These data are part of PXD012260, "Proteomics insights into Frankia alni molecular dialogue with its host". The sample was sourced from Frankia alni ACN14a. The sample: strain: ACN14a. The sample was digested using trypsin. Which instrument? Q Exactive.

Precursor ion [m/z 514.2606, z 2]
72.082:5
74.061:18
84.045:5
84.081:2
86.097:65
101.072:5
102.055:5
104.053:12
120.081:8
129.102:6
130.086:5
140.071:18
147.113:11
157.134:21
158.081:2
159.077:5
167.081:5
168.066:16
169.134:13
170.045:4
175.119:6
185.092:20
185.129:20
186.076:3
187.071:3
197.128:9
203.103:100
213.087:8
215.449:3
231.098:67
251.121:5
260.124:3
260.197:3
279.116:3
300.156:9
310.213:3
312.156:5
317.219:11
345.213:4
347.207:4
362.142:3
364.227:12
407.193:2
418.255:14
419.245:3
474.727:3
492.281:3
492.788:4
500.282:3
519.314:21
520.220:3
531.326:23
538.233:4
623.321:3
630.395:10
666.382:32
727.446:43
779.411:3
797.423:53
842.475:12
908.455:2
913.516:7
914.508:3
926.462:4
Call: TEMFTTGIK - 0.99
Calculated mass: 1026.5056 Da; Intensity explained: 58%; Bond coverage: 7 of 8; Protein: ATP synthase subunit beta (atpD, Q0RDB4); Protein positions: 142-150; Order not shown by the fragments: none
Assigned peaks:
72.082:5 none
74.061:18 a1
84.045:5 imm(E-H2O)
84.081:2 imm(K-NH3)
86.097:65 imm(L/I)
101.072:5 none
102.055:5 imm(E)
104.053:12 imm(M)
120.081:8 imm(F)
129.102:6 y1-H2O
130.086:5 y1-NH3
140.071:18 none
147.113:11 y1
157.134:21 none
158.081:2 none
159.077:5 internal-TG
167.081:5 none
168.066:16 none
169.134:13 none
170.045:4 none
175.119:6 none
185.092:20 none
185.129:20 none
186.076:3 none
187.071:3 none
197.128:9 none
203.103:100 a2
213.087:8 b2-H2O
215.449:3 none
231.098:67 b2
251.121:5 internal-MF-CO
260.124:3 internal-TTG
260.197:3 y2
279.116:3 internal-MF
300.156:9 none
310.213:3 none
312.156:5 none
317.219:11 y3
345.213:4 none
347.207:4 none
362.142:3 b3
364.227:12 none
407.193:2 internal-FTTG
418.255:14 none
419.245:3 none
474.727:3 none
492.281:3 none
492.788:4 none
500.282:3 none
519.314:21 y5
520.220:3 none
531.326:23 none
538.233:4 none
623.321:3 none
630.395:10 none
666.382:32 y6
727.446:43 none
779.411:3 y7-H2O
797.423:53 y7
842.475:12 none
908.455:2 y8-H2O
913.516:7 none
914.508:3 none
926.462:4 y8
Probably co-isolated: IADPVLAATR, charge 2, m/z 513.80; its peaks: 175.12 y1, 185.13 b2, 300.16 b3, 347.21 y3, 531.33 y5, 630.40 y6, 727.45 y7, 842.48 y8, 913.52 y9